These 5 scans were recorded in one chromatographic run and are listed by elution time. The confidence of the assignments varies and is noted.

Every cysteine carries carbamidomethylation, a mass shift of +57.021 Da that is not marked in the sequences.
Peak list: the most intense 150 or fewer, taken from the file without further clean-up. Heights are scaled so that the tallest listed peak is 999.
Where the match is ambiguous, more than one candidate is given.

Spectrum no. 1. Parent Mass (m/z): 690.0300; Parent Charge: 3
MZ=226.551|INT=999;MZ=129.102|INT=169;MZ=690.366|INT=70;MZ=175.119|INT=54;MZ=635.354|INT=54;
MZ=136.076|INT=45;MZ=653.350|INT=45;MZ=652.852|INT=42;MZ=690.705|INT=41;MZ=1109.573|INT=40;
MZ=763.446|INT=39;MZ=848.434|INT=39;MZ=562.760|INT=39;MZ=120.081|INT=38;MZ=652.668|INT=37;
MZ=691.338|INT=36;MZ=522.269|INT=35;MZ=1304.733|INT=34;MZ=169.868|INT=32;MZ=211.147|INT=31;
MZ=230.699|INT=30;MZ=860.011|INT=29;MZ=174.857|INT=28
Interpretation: LPYKFDPVDETKLAEFR
Certainty: fairly confident, 90%
Modified residues: none; Cleavages seen: 6 of 16
Interpreted peaks:
y1 175.119
y5 635.354
Y immonium 136.076
y11(2+) iso1 653.350
y11(2+) 652.852
y6 763.446
F immonium 120.081
y4 522.269
b2 211.147

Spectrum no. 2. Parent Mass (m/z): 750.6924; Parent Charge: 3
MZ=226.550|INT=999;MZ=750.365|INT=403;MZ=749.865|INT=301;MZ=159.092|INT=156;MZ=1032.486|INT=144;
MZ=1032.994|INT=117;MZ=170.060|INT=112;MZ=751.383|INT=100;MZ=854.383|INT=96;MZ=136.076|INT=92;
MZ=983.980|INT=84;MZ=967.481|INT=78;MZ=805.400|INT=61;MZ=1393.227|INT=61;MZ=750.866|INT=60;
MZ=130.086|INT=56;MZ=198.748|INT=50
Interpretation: WPESRPTDQSVLDAAQYMR
Certainty: tentative, 60%
Interpreted peaks:
W immonium 159.092
y18(2+) 1032.486
y18(2+) iso1 1032.994
y7 854.383
Y immonium 136.076
y17(2+) 983.980
y8 967.481

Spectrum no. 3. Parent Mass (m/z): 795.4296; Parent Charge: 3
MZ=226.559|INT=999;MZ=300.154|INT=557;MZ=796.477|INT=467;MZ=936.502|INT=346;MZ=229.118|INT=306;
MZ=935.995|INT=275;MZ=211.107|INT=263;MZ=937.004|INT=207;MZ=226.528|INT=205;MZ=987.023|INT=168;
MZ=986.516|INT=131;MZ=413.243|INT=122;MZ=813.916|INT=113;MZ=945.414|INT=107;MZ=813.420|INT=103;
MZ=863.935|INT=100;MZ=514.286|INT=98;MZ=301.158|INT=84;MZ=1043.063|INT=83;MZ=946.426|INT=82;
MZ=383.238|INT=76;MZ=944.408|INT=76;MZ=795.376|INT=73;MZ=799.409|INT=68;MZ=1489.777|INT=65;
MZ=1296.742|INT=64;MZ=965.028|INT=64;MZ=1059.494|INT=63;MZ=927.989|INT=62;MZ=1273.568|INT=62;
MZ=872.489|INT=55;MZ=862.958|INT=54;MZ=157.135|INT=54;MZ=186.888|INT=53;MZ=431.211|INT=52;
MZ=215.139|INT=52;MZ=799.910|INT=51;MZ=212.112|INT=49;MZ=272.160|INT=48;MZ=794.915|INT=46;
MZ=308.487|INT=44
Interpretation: [Acetyl]-SVALTPSNYLGFNRPLTQHVK
Certainty: fairly confident, 90%
Modified residues: acetylation on the N-terminus; Cleavages seen: 5 of 20
Interpreted peaks:
b3 300.154
y16(2+) iso1 936.502
b2 229.118
y16(2+) 935.995
b2-18 211.107
y16(2+) iso2 937.004
y17(2+) iso1 987.023
y17(2+) 986.516
b4 413.243
b5 514.286
b3 iso1 301.158
y18(2+) 1043.063
y3 383.238
internal-LT 215.139
b2-18 iso1 212.112
a3 272.160

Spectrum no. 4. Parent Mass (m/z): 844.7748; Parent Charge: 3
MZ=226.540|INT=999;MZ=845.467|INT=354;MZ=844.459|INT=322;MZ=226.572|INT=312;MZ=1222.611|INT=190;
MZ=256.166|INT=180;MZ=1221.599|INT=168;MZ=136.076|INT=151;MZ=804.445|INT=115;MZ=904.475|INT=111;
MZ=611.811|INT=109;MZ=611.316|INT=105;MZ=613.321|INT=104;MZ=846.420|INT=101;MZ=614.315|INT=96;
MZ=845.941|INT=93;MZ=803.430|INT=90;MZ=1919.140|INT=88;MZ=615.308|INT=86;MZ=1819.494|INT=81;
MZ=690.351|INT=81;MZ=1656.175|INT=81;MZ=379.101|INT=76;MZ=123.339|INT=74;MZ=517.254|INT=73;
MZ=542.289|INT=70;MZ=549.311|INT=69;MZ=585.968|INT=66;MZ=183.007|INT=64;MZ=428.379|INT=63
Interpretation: AAIIGLQGGVWASSPGYTLSAQEQK
Certainty: tentative, 60%
Interpreted peaks:
y24-17(2+) 1222.611
b3 256.166
y11 1221.599
Y immonium 136.076
y8 904.475
y11(2+) 611.316
y7 803.430
y6 690.351

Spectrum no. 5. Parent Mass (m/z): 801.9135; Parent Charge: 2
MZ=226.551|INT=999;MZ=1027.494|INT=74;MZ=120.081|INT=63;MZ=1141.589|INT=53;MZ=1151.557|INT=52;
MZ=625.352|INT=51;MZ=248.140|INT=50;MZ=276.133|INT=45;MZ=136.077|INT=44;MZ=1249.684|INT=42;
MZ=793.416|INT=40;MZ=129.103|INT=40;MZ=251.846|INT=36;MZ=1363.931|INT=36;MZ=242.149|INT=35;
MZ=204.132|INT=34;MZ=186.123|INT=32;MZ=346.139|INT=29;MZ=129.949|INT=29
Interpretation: QFSVTQLTAM[Oxidation]YLGK
Certainty: tentative, 60%
Interpreted peaks:
F immonium 120.081
y10 1141.589
a2 248.140
b2 276.133
Y immonium 136.077
prec-17(2+) 793.416
y1-18 129.103
y2 204.132
y2-18 186.123
b3-17 346.139

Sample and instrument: Source organism: Fomitopsis pinicola. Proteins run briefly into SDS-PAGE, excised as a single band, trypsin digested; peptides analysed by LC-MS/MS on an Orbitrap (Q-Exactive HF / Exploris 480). The peptides result from digestion with trypsin. Measured on Orbitrap Exploris 480.